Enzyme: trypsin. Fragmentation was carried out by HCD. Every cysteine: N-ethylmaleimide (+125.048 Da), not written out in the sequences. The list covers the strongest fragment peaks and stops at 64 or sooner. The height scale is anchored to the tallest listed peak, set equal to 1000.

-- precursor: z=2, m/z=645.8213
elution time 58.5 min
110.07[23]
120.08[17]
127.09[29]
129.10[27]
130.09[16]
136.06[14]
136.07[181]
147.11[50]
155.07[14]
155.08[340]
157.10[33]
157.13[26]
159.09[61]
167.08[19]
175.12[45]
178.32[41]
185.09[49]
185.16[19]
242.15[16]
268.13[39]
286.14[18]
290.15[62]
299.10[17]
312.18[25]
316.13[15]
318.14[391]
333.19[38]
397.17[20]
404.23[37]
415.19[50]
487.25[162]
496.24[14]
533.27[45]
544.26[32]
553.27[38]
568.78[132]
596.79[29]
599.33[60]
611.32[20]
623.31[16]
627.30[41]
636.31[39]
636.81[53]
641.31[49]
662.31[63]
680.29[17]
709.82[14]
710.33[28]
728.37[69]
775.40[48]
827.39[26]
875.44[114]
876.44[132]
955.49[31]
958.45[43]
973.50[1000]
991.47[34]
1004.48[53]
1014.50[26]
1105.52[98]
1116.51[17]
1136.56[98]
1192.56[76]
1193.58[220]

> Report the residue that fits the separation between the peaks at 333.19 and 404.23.
Delta = 71.04; match: alanine (A) (residue mass 71.04).

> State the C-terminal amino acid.
K, that is, lysine.

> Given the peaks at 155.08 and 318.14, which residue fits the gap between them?
A residue mass of 163.06, that of tyrosine (Y), matches the observed gap of 163.06.

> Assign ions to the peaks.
[(147.11, "y1 +K"), (333.19, "y2 +W"), (404.23, "y3 +A"), (533.27, "y4 +E"), (662.31, "y5 +E"), (775.40, "y6 +I"), (876.44, "y7 +T"), (973.50, "y8 +P"), (487.25, "y8++"), (1136.56, "y9 +Y"), (568.78, "y9++"), (1193.58, "y10 +G"), (155.08, "b2 +PG"), (318.14, "b3 +Y"), (958.45, "b9"), (129.10, "y1-H2O"), (130.09, "y1-NH3"), (955.49, "y8-H2O"), (611.32, "b6-H2O"), (127.09, "a2"), (290.15, "a3"), (636.81, "precursor-H2O++"), (641.31, "int. PTIEEA"), (136.07, "imm(Y)"), (159.09, "imm(W)")]

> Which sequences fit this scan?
{"PGYPTIEEAWK": 0.99}

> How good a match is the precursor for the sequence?
That is an error of -0.9 ppm, since the calculated m/z is 645.8219.

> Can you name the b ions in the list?
b2, b3 and b9.

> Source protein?
BY PROTMAP: gi|472587808|gb|EMS25304.1| indole-3-acetaldehyde reductase (NADPH) [Rhodosporidium toruloides NP11] gi|647398869|emb|CDR43119.1| RHTO0S07e08504g1_1 [Rhodosporidium toruloides] (FGENESH: predicted gene_7.284, A0A0K3CGF4, Rhodotorula toruloides), residues 118 to 128.